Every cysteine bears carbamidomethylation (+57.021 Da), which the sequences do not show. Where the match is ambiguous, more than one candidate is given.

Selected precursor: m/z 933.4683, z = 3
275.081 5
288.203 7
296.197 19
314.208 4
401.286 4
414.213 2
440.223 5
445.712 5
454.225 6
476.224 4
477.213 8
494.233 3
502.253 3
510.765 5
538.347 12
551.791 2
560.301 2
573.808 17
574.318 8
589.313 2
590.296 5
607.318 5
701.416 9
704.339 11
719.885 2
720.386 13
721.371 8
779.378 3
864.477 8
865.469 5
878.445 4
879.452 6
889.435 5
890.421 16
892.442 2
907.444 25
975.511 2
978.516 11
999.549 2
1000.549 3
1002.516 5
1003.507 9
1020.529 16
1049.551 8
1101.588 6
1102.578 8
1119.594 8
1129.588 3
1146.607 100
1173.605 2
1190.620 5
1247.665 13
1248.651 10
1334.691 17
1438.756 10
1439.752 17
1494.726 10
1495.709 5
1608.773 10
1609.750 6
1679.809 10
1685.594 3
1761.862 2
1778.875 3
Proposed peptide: QLHDINWIVANCSTPANYYHILR
Confidence in the match: 99%
Molecular formula: C126H188N36O35S
Monoisotopic mass: 2797.3759 Da
Error: +2.6 ppm
Cleavages seen: 18 of 22
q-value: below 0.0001
Protein match: 2-oxoglutarate dehydrogenase, mitochondrial (Ogdh1, A8JNU6)
Precursor neutral mass: 2797.383 Da
Stretches of unproven order: Q1-D4, L22-R23
Peak annotations: 1146.607 is y9; 907.444 is b7; 1334.691 is y11; 573.808 is y9^2; 890.421 is b7-NH3; 1020.529 is b8; 1247.665 is y10; 538.347 is y4; 978.516 is y7; 704.339 is b6-NH3; 1608.773 is y13; 1494.726 is y12; 1679.809 is y14; 701.416 is y5; 1003.507 is b8-NH3; 1049.551 is y8; 1102.578 is b9-NH3; 721.371 is b6; 477.213 is b4-NH3; 864.477 is y6; 1119.594 is b9; 288.203 is y2; 454.225 is b7^2; 879.452 is a7; 1101.588 is b9-H2O; 275.081 is NC internal; 1002.516 is b8-H2O; 510.765 is b8^2; 1190.620 is b10; 889.435 is b7-H2O; 607.318 is b5; 445.712 is b7-NH3^2; 590.296 is b5-NH3; 476.224 is b4-H2O; 401.286 is y3; 494.233 is b4; 1129.588 is y9-NH3; 502.253 is b8-NH3^2; 1778.875 is y15; 1173.605 is b10-NH3; 414.213 is INW internal; 560.301 is b9^2; 1761.862 is y15-NH3; 589.313 is b5-H2O; 551.791 is b9-NH3^2

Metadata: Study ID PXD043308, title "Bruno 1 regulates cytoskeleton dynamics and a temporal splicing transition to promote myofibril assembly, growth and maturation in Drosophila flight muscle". The sample material stems from Drosophila melanogaster. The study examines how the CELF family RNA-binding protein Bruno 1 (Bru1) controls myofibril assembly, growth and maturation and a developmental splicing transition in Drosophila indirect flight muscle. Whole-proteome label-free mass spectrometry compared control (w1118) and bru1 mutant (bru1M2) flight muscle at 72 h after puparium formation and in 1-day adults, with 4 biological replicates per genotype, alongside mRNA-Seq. Conditions of this sample: material: flight muscle. Digestion: trypsin. Instrument = Q Exactive HF; fragmentation = HCD.